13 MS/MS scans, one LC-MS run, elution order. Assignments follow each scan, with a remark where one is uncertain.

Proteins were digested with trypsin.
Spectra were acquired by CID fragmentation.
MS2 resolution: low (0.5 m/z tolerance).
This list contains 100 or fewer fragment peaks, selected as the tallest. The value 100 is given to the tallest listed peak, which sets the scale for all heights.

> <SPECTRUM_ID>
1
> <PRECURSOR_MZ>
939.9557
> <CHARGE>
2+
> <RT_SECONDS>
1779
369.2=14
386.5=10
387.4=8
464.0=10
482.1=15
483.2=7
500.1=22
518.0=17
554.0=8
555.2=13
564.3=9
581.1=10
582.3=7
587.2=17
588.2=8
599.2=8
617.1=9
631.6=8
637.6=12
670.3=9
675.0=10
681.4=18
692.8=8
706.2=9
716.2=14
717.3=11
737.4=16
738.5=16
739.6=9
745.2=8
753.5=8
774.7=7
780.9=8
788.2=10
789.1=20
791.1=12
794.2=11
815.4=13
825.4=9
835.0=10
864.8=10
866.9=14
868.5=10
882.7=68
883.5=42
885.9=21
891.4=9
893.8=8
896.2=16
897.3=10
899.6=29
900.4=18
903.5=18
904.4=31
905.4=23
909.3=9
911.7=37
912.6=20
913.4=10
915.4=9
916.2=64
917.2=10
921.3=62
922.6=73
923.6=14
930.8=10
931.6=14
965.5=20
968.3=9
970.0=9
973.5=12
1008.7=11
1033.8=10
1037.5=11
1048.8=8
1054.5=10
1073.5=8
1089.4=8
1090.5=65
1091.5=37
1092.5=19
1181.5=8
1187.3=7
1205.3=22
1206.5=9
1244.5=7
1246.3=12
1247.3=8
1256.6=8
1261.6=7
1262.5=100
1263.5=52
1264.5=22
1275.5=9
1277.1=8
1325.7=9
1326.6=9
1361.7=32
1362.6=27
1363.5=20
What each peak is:
b5-H2O	500.1
b5	518.0
y5	587.2
y5 isotope	588.2
b6-H2O	599.2
b6	617.1
y13++	681.4
y6	716.2
y17++	882.7
b10-H2O	915.4
parent-H2O++	930.8
y10-NH3	1073.5
y10	1090.5
y10 isotope	1091.5
y11-H2O	1187.3
y12-H2O	1244.5
y12	1262.5
y12 isotope	1263.5
b13-NH3	1275.5
y13	1361.7
y13 isotope	1362.6
Peptide matches:
1) DSTTIVGDGSTQ(deam)EAVNKR (80%)
2) DSTTIVGDGSTQEAVN(deam)KR (15%)
The site of the modification is ambiguous.
Precursor neutral mass: 1877.897 Da

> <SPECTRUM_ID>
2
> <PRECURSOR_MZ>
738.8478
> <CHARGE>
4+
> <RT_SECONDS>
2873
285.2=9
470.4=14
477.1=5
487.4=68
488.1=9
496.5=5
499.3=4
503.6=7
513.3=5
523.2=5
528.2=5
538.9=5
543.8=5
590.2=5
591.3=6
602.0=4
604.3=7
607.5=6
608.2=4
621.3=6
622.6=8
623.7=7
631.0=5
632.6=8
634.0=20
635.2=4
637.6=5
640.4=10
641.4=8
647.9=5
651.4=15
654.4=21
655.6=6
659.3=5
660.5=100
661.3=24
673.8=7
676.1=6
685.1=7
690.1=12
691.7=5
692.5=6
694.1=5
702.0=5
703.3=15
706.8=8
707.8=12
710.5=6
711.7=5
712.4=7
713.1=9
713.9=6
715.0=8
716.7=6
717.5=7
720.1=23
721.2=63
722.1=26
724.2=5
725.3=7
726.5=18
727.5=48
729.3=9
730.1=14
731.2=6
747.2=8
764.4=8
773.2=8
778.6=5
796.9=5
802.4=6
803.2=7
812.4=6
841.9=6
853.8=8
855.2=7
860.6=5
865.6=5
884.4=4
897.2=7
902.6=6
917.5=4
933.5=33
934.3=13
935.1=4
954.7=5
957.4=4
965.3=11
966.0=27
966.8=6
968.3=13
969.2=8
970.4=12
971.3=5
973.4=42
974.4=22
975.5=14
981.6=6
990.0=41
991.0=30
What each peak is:
y9++	487.4
b17+++	622.6
y6	634.0
y6 isotope	635.2
b18+++	660.5
b6	703.3
y7-H2O	729.3
y7	747.2
b17++	933.5
y9	973.4
y9 isotope	974.4
b18++	990.0
Peptide matches:
1) EAHHVENSSQSDFPEGNLPEISTAEVK via the M+1 peak (90%)
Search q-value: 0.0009; Precursor neutral mass: 2951.362 Da (M+1 peak)

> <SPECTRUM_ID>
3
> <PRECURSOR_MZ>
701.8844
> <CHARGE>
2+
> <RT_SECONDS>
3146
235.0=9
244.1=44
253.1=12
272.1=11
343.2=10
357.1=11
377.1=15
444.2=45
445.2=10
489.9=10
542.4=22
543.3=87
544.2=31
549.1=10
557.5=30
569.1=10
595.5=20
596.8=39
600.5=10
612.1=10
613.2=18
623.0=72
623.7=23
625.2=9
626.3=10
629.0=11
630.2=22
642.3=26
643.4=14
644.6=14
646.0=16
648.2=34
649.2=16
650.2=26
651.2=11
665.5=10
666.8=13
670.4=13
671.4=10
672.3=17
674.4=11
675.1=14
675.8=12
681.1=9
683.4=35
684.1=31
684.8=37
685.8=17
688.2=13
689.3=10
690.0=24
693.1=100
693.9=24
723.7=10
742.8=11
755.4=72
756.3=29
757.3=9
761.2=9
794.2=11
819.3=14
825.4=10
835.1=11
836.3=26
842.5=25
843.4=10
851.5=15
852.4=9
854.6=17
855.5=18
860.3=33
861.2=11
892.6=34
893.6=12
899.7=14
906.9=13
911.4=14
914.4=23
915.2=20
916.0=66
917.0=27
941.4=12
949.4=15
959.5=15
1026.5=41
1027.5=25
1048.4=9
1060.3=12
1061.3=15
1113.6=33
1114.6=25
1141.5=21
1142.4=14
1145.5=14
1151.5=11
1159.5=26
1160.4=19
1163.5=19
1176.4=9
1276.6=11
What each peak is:
y2	244.1
b3-H2O	272.1
y3	343.2
b4	377.1
y4	444.2
y4 isotope	445.2
y5	543.3
y5 isotope	544.2
b6	549.1
y11++	557.5
y12++	623.0
b7-H2O	630.2
y6	642.3
y6 isotope	643.4
b7	648.2
b7 isotope	649.2
parent-H2O++	693.1
y7	755.4
y7 isotope	756.3
b8	761.2
y8	854.6
b9	860.3
b9 isotope	861.2
y9	911.4
b10-H2O	941.4
b10	959.5
y10	1026.5
y10 isotope	1027.5
y11	1113.6
y11 isotope	1114.6
b12-H2O	1141.5
b12-H2O isotope	1142.4
b12	1159.5
b12 isotope	1160.4
Peptide matches:
1) ASMSN(deam)GVLVVTVPK (99%)
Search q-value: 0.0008; Precursor neutral mass: 1401.754 Da

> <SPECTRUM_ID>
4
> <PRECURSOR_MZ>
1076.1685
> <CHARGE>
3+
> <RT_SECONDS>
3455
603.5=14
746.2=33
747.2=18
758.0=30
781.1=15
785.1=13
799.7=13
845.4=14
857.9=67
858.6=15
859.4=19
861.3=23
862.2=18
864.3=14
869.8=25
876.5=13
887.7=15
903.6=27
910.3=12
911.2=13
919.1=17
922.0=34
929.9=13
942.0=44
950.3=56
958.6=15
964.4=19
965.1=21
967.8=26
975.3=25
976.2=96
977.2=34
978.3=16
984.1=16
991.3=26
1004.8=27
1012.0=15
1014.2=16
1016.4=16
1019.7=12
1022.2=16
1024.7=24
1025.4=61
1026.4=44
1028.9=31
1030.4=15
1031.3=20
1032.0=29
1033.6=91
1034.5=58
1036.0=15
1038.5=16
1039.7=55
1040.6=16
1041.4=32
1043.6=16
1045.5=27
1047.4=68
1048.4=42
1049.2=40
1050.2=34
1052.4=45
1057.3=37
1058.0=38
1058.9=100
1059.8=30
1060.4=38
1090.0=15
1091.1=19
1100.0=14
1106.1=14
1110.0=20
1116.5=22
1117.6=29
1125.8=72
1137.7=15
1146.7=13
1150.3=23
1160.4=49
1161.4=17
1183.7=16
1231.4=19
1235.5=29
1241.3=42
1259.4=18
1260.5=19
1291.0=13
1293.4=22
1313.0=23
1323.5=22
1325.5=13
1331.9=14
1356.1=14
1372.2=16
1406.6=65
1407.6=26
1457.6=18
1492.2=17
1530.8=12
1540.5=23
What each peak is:
y7	746.2
y7 isotope	747.2
y8	861.3
y9	976.2
y9 isotope	977.2
b18++	984.1
y10-NH3	1030.4
b19++	1033.6
y10	1047.4
y10 isotope	1048.4
y19++	1057.3
b20++	1090.0
b21++	1125.8
y11	1160.4
y11 isotope	1161.4
y12	1259.4
y25++	1356.1
y26++	1406.6
b29++	1540.5
Peptide matches:
1) NEAVTSPNQDGHINNYVLVLADDPDSDNAK via the M+1 peak (85%)
Precursor neutral mass: 3225.484 Da (M+1 peak)

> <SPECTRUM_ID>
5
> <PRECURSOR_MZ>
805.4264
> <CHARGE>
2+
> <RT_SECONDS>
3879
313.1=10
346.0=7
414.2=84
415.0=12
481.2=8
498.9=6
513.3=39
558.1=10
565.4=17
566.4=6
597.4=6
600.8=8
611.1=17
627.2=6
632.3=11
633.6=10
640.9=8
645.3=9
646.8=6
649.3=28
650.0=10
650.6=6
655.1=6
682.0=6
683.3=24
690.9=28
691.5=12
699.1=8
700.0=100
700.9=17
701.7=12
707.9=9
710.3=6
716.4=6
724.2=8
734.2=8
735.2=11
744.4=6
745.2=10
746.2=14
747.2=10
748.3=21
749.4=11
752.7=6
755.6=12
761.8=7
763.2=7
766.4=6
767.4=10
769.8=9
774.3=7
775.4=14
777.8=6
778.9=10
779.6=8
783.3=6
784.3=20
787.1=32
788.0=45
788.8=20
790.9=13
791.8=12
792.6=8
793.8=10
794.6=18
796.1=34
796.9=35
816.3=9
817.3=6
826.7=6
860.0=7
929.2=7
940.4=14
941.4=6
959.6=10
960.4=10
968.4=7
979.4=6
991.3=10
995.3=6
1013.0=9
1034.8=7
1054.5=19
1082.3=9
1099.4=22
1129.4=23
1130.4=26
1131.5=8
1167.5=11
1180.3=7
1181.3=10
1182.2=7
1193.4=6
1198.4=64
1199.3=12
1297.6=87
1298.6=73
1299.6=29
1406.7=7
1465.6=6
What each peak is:
b3	313.1
y4-H2O	414.2
y4-H2O isotope	415.0
b5	481.2
y11++	565.4
y12++	600.8
y6	632.3
y13++	649.3
y14++	700.0
y7	745.2
y15++	748.3
a8	766.4
parent-H2O++	796.1
y8	816.3
y8 isotope	817.3
b10-H2O	960.4
y11	1129.4
y13	1297.6
y13 isotope	1298.6
b14	1406.7
Peptide matches:
1) NPTPAPTDALSLLN(deam)GK (90%)
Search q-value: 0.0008; Precursor neutral mass: 1608.838 Da

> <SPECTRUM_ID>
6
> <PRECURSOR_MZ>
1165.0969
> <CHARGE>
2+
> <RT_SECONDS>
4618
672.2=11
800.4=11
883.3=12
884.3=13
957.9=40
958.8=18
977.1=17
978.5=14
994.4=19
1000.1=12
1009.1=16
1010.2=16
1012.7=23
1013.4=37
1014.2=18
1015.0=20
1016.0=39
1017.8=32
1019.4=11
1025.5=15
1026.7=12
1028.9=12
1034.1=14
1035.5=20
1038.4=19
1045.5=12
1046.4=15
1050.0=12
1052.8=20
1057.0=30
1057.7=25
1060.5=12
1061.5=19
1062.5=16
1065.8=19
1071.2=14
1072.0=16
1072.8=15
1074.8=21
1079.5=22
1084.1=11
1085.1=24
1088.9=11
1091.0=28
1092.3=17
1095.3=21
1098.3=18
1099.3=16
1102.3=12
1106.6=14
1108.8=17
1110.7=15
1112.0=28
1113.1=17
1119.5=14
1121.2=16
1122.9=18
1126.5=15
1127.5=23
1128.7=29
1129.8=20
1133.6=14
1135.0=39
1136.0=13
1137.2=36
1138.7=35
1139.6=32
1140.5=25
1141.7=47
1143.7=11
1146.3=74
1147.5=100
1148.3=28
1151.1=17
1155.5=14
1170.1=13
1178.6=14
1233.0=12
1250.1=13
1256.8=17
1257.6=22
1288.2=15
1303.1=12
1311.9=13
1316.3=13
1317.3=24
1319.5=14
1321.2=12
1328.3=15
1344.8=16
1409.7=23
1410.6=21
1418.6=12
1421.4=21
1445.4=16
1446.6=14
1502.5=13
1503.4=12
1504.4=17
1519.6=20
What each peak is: -
Peptide matches: unassigned
Precursor neutral mass: 2328.179 Da

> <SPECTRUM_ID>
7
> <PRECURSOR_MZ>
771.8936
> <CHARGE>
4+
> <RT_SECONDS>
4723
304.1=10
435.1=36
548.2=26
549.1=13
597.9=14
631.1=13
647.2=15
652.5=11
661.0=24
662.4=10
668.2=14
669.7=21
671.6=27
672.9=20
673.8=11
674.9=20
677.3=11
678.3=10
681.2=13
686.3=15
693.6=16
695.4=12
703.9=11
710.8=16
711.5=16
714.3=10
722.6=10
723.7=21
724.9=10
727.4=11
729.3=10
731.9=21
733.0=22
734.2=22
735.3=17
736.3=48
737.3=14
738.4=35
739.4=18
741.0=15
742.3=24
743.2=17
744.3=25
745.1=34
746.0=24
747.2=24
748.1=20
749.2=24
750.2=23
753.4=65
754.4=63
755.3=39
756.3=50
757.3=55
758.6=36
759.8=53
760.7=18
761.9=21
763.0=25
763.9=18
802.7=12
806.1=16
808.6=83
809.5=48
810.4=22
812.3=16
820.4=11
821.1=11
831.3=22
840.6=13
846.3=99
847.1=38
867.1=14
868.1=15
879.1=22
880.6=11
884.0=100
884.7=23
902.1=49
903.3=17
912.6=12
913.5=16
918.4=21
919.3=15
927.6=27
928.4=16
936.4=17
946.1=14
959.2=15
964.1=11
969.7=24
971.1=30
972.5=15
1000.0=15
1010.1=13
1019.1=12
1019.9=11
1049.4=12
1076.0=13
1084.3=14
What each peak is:
y2	304.1
y3	435.1
y4	548.2
b15++	759.8
b23+++	808.6
b24+++	846.3
b25+++	884.0
b18++	902.1
y7 or b10	918.4
y17++ or b20++	1019.1
Peptide matches:
1) AVAAHNALVAEVEKDVNASFEQELLMER via the M+1 peak (95%)
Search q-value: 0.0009; Precursor neutral mass: 3083.545 Da (M+1 peak)

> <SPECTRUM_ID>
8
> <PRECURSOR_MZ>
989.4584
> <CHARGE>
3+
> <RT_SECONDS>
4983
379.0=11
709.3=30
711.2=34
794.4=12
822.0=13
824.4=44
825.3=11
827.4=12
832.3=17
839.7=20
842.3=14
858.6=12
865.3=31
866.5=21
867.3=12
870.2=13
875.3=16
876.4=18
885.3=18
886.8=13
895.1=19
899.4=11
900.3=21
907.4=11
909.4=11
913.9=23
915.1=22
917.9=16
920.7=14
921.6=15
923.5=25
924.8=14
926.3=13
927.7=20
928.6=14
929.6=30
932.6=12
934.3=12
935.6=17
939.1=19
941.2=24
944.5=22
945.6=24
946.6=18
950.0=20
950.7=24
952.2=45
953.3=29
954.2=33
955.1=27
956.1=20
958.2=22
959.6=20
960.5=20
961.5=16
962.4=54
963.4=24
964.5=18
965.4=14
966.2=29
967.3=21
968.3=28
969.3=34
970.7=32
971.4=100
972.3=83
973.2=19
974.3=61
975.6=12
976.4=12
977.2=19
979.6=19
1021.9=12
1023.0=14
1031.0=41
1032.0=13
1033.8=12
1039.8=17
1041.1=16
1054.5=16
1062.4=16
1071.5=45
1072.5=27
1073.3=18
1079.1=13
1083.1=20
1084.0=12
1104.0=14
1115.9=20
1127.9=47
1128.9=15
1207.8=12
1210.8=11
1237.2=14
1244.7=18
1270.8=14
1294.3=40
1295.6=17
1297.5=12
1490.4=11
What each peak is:
y3	379.0
y6	711.2
y7	824.4
y7 isotope	825.3
y8	923.5
y18++	970.7
b20++	1021.9
b21++	1071.5
b22++	1127.9
b25++	1294.3
b13	1297.5
Peptide matches:
1) ADVTEGPDKLAEAIDDDSEAVIC(cam)ATGFR via the M+1 peak (75%)
Precursor neutral mass: 2965.353 Da (M+1 peak)

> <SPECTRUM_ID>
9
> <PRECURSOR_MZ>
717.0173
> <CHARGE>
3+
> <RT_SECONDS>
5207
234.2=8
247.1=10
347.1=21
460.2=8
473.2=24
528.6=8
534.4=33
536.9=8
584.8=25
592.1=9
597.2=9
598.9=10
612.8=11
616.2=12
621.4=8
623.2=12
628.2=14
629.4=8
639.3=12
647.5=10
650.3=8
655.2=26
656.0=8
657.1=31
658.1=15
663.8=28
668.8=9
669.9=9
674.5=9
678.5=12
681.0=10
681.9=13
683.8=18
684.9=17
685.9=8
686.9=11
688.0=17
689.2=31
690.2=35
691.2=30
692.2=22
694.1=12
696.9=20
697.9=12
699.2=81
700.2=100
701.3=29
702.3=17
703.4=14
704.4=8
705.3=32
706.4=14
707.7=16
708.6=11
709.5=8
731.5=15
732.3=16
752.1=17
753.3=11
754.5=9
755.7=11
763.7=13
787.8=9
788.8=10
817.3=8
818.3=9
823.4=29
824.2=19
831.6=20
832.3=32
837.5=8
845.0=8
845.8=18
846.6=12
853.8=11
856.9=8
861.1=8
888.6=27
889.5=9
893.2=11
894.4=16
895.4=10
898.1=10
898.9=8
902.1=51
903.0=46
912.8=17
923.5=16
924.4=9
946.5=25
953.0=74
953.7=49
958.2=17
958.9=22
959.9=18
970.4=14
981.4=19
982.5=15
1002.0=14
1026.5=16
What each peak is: -
Peptide matches: none found
Precursor neutral mass: 2148.030 Da

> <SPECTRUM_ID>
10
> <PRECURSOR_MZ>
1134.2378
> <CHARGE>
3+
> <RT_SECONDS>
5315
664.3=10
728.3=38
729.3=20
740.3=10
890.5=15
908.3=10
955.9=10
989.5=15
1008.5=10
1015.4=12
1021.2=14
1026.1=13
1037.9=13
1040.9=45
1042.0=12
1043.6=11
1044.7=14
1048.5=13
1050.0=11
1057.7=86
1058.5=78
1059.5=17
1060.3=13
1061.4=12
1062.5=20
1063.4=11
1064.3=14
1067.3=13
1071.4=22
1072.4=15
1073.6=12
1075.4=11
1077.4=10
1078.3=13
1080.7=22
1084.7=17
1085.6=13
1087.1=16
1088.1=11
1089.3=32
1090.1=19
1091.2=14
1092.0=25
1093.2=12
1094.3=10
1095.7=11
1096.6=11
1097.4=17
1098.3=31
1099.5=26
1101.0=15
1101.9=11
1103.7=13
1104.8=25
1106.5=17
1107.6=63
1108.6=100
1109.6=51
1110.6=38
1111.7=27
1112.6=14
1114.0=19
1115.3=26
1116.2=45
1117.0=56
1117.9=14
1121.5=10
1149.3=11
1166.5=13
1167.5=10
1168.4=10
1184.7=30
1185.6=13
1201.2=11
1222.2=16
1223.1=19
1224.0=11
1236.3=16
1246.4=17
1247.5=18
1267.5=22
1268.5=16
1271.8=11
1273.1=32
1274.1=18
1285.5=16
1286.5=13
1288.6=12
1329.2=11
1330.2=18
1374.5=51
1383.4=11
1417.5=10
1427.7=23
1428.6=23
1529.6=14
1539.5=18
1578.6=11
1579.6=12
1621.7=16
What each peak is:
y6	740.3
y16++	908.3
y19++	1057.7
b11	1184.7
b11 isotope	1185.6
y22++ or b23-H2O++	1222.2
y23++	1273.1
y24++	1329.2
b25++	1330.2
Peptide matches:
1) IEMTAPVITEVTPSDGPLC(cam)QSSFVVSFYVPK via the M+2 peak (75%)
Precursor neutral mass: 3399.692 Da (M+2 peak)

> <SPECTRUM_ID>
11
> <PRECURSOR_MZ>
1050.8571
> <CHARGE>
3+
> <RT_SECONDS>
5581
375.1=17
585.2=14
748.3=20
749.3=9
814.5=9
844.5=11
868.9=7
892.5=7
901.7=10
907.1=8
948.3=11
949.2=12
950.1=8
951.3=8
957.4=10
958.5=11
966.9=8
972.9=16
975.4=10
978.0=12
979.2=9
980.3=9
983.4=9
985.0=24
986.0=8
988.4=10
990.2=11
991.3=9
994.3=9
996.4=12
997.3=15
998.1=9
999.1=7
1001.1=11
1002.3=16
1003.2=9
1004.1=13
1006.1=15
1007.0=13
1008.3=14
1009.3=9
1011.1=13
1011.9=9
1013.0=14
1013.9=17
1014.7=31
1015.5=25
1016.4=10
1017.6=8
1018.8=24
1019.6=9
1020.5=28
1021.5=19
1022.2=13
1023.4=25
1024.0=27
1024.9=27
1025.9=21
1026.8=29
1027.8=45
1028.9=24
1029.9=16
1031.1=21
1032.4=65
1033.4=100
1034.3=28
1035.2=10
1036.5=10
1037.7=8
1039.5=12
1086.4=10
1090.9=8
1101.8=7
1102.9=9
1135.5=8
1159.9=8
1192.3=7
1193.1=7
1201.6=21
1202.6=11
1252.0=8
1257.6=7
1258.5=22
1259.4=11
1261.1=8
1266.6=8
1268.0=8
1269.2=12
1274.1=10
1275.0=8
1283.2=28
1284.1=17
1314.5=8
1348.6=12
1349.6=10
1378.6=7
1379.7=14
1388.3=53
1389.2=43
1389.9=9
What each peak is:
y3	375.1
y5	585.2
y6	748.3
y6 isotope	749.3
b16-H2O++	892.5
b16++	901.7
b9-H2O	996.4
b9	1014.7
b20++	1101.8
b22++	1201.6
b23++	1283.2
y12	1348.6
y12 isotope	1349.6
b25++	1388.3
Peptide matches:
1) EAHEILSYAFDQGINILDTAEAYPIPMK via the M+1 peak (90%)
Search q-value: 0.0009; Precursor neutral mass: 3149.549 Da (M+1 peak)

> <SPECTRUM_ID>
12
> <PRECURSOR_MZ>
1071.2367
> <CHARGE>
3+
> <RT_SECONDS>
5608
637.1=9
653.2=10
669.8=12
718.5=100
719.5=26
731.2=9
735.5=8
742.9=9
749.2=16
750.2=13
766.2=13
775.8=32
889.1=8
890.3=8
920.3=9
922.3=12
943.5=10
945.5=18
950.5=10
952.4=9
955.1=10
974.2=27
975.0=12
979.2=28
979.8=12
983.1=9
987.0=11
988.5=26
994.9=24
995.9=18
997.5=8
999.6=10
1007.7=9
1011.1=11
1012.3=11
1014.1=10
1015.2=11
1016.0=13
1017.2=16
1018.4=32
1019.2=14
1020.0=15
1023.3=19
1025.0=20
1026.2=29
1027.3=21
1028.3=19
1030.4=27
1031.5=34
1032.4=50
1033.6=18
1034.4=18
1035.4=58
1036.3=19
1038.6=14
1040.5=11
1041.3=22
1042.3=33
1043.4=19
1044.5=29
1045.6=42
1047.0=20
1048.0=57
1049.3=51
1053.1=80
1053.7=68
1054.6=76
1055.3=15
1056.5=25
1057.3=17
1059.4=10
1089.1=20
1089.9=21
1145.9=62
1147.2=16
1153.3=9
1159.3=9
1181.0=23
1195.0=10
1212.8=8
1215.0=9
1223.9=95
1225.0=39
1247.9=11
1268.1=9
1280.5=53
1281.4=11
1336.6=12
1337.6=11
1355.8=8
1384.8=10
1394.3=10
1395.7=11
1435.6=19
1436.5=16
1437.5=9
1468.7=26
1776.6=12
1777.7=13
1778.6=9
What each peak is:
b15++	718.5
y14++	775.8
y16++ or b18++	889.1
y17++	945.5
y18++	974.2
y19++	1031.5
b11	1035.4
b11 isotope	1036.3
b21-H2O++	1054.6
y20++	1089.1
y21++	1145.9
y23++	1223.9
y24++	1280.5
y25++	1336.6
b27++	1384.8
y26++	1394.3
Peptide matches:
1) NGGPVDIIGVLDN(deam)GLLIDPHDQQSIADALLK (95%)
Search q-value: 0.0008; Precursor neutral mass: 3210.688 Da

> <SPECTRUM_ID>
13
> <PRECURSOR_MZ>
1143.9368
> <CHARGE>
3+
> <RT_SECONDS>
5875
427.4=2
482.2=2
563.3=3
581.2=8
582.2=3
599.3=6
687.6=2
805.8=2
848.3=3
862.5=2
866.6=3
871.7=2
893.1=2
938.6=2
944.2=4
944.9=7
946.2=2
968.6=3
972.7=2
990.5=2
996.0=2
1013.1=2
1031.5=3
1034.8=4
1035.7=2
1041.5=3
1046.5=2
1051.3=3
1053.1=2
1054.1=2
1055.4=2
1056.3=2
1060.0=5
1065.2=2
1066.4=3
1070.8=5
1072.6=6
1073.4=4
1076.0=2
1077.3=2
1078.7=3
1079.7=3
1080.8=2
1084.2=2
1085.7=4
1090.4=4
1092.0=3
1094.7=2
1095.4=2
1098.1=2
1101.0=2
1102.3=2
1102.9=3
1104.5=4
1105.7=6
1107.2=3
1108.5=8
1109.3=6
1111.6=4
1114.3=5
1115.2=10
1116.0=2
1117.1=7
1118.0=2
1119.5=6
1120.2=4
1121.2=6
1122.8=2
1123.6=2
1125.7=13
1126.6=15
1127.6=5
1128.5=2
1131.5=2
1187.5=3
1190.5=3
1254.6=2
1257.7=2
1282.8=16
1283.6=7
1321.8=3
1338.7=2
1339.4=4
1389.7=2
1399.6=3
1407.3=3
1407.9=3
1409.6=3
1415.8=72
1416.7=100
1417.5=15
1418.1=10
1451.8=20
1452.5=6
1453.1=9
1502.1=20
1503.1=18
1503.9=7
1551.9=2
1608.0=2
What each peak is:
b6	599.3
b9	866.6
y23++	1282.8
y24++	1339.4
y12	1399.6
y26++	1416.7
y27++	1451.8
y28++	1502.1
Peptide matches:
1) TLLVTAPGLGQYVSGAILFEETLYQ(deam)STTDGKR (75%)
Precursor neutral mass: 3428.789 Da